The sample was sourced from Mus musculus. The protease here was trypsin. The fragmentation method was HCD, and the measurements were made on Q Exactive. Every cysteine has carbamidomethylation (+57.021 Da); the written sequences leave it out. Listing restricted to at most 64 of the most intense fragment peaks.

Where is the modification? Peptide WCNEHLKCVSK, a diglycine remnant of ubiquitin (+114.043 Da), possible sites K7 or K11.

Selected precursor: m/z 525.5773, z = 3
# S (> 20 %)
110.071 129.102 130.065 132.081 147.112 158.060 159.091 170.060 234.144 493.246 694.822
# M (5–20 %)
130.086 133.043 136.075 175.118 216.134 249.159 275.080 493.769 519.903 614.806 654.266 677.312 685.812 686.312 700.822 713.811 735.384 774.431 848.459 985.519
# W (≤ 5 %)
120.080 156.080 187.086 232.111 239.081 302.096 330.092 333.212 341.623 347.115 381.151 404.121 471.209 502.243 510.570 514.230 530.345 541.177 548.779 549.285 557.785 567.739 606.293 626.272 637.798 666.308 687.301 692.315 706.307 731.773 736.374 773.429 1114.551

Fits K7, not K11: y1 at 147.112, y2 at 234.144 and y4 at 493.246. Modification site K7, peptide WCNEHLK[+114.0429]CVSK.

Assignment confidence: secure, 99%
Annotation: 159.09 -> Imm-W, 694.82 -> y10^2+, 234.14 -> y2, 129.10 -> y1-H2O, 493.25 -> y4, 147.11 -> y1, 110.07 -> Imm-H, 735.38 -> y5, 614.81 -> y9^2+, 130.09 -> y1-NH3, 686.31 -> y10-NH3^2+, 848.46 -> y6, 519.90 -> precursor-NH3^3+, 133.04 -> Imm-C(cam), 216.13 -> y2-H2O, 985.52 -> y7, 685.81 -> y10-H2O^2+, 275.08 -> int(CN), 404.12 -> int(CNE), 333.21 -> y3, 541.18 -> int(CNEH), 606.29 -> y9-NH3^2+, 557.79 -> y8^2+, 549.29 -> y8-H2O^2+ isotope, 548.78 -> y8-H2O^2+, 381.15 -> int(NEH), 502.24 -> int(K[+114.0429]CV), 347.12 -> b2